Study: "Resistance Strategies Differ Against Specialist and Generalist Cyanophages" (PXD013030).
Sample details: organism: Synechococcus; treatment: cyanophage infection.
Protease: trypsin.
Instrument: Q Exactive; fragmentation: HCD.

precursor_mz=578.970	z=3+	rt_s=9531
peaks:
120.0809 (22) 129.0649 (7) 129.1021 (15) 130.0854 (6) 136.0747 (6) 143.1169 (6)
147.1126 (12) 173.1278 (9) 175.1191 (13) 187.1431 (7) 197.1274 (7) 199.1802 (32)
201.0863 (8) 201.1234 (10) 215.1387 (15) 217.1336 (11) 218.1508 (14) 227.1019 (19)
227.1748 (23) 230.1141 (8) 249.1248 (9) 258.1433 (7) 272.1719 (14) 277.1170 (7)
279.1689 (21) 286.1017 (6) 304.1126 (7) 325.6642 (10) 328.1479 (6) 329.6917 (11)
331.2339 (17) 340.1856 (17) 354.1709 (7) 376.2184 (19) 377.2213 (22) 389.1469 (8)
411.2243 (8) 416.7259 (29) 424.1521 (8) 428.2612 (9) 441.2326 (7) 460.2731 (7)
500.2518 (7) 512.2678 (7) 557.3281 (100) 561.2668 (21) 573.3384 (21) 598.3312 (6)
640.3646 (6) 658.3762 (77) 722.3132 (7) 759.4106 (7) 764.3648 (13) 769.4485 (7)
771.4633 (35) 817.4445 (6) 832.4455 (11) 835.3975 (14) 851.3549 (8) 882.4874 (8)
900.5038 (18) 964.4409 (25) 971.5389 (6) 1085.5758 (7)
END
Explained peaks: 147.11 = y(1); 218.15 = y(2); 331.23 = y(3); 460.27 = y(4); 557.33 = y(5); 279.17 = y(5)^2+; 658.38 = y(6); 329.69 = y(6)^2+; 771.46 = y(7); 900.50 = y(8); 971.54 = y(9); 1085.58 = y(11); 227.17 = b(2); 764.36 = b(7); 835.40 = b(8); 964.44 = b(9); 129.10 = y(1)-18; 130.09 = y(1)-17; 201.12 = y(2)-17; 640.36 = y(6)-18; 882.49 = y(8)-18; 199.18 = a(2); 129.06 = int. GA; 187.14 = int. IT-28; 197.13 = int. IT-18; 201.09 = int. AE; 215.14 = int. IT; 227.10 = int. PE; 249.12 = int. FE-28; 277.12 = int. FE; 328.15 = int. TPE; 340.19 = int. PEI; 411.22 = int. PEIA; 424.15 = int. FEM[Oxidation]; 441.23 = int. EITP; 120.08 = immonium F
Proposed sequence: ILFEM[Oxidation]GGAEITPEIAK (almost certain)
Elemental formula: C78H127N17O25S
Share of listed intensity explained: 68%
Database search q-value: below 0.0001
Order taken from the database: F3-M5